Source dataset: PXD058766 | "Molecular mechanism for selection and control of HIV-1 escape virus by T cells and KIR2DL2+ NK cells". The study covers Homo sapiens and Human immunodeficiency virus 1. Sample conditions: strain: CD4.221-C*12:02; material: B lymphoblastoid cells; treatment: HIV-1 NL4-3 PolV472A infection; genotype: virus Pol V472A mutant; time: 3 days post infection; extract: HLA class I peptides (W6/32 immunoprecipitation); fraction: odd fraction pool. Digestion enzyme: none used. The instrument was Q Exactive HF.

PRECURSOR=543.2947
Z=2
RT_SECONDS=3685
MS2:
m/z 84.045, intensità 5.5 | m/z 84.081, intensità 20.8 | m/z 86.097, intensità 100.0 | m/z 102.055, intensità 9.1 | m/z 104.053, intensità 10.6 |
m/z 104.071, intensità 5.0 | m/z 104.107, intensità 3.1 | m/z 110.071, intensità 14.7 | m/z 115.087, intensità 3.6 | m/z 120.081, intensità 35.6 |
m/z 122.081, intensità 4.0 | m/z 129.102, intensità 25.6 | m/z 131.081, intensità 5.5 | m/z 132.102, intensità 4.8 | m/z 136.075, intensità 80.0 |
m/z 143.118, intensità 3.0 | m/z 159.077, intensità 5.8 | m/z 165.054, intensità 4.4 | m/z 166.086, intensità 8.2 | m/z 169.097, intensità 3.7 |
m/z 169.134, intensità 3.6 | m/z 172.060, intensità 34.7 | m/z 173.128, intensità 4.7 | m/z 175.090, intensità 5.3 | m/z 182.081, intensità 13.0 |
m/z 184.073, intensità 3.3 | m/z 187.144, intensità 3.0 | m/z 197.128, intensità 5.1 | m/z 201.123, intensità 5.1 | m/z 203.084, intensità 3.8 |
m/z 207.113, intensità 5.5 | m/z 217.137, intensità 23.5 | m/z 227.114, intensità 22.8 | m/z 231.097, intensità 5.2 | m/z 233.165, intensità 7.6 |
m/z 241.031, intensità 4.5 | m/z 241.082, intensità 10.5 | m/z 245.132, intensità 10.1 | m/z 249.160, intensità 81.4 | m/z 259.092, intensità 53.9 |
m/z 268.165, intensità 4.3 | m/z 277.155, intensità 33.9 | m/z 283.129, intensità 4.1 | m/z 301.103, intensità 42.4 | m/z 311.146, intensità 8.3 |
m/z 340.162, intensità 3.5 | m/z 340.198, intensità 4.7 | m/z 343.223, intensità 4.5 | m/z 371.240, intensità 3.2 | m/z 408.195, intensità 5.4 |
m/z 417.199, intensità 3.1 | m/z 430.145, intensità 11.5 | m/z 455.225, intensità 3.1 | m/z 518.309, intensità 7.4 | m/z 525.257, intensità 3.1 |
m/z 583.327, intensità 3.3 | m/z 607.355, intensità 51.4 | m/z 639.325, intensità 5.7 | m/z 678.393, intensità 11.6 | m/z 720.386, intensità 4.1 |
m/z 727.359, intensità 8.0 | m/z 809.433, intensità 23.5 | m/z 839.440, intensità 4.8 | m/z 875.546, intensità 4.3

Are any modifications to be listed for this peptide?
No modification to report.

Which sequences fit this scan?
YIMAPGLLHA
Assignment confidence: almost certain, 99%

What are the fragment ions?
y2 = 227.11, y3 = 340.20, y6 = 607.36, y7 = 678.39, y8 = 809.43, b2 = 277.16, b3 = 408.20, a2 = 249.16, internal AP = 169.10, internal MA-CO = 175.09, internal MA = 203.08, internal IM-CO = 217.14, internal IM = 245.13, internal PGL = 268.17, internal PGLLH = 518.31, imm(L/I) = 86.10, imm(M) = 104.05, imm(H) = 110.07, imm(Y) = 136.08

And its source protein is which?
Ubiquitin-associated protein 2-like (UBAP2L, Q14157, Homo sapiens), residues 803 to 812.